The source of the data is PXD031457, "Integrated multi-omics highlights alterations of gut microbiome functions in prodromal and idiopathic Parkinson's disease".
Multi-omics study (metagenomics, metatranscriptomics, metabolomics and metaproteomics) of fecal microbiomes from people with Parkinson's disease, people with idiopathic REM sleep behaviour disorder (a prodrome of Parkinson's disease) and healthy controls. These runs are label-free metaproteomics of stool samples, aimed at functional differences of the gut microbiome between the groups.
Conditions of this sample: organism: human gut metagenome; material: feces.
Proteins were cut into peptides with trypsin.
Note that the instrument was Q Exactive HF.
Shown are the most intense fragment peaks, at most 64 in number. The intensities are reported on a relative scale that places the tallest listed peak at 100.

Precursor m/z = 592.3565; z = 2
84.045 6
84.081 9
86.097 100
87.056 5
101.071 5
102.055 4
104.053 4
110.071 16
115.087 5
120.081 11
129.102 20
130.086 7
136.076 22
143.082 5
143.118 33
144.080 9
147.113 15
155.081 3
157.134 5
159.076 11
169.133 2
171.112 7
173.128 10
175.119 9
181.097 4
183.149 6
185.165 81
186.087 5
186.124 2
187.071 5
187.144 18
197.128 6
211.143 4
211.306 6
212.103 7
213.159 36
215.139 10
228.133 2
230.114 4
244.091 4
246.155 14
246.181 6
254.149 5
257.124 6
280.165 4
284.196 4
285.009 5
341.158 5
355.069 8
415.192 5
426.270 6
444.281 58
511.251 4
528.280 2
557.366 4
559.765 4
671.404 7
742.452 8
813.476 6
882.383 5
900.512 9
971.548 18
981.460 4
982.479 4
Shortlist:
  VIASAANIPTVK (prob. 99%)
Mods: none | Monoisotopic mass: 1182.6972 Da | Precursor error: +1.0 ppm | Bond coverage: 9 of 11 | Order taken from the database: V1-I2, P9-T10
Peak identities: 147.113 = y_1; 246.181 = y_2; 444.281 = y_4; 557.366 = y_5; 671.404 = y_6; 742.452 = y_7; 813.476 = y_8; 900.512 = y_9; 971.548 = y_10; 213.159 = b_2; 284.196 = b_3; 129.102 = y_1-H2O; 130.086 = y_1-NH3; 426.270 = y_4-H2O; 185.165 = a_2; 115.087 = internal AA-CO; 143.082 = internal AA; 159.076 = internal AS; 183.149 = internal IP-CO; 186.087 = internal AN; 211.143 = internal IP; 212.103 = internal ASA-H2O; 228.133 = internal NI; 230.114 = internal ASA; 257.124 = internal AAN; 84.081 = imm. K-NH3; 86.097 = imm. L/I; 87.056 = imm. N